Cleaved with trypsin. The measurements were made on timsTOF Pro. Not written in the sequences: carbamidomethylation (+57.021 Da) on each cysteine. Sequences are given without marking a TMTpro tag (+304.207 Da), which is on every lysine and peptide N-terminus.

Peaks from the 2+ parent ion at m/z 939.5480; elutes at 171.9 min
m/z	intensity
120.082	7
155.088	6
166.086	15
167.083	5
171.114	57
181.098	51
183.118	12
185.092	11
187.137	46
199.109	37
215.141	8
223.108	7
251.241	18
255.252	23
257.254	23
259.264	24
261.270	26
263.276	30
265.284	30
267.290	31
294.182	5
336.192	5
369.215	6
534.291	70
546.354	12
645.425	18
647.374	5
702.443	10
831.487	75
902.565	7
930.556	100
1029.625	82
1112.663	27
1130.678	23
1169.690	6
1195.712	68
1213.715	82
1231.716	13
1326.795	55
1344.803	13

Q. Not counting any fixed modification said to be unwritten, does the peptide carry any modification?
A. No reportable modification.

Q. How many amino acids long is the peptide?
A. Peptide length = 15 residues.

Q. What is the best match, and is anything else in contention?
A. LQVGEVVTTIPTIGF
Posterior probability: 99%
Lower-ranked matches: none

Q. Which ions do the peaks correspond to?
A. immonium F at 120.082; y1 at 166.086; internal-IG at 171.114; internal-PT-H2O at 181.098; internal-PT at 199.109; y2 at 223.108; y3 at 336.192; internal-PTIG at 369.215; y5 at 534.291; b2 at 546.354; b3 at 645.425; y6 at 647.374; b4 at 702.443; b5 at 831.487; a6 at 902.565; b6 at 930.556; b7 at 1029.625; b8-H2O at 1112.663; b8 at 1130.678; b9-H2O at 1213.715; b9 at 1231.716; b10-H2O at 1326.795; b10 at 1344.803

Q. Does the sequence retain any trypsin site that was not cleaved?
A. None.

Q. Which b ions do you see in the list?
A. b2, b3, b4, b5, b6, b7, b8, b9 and b10.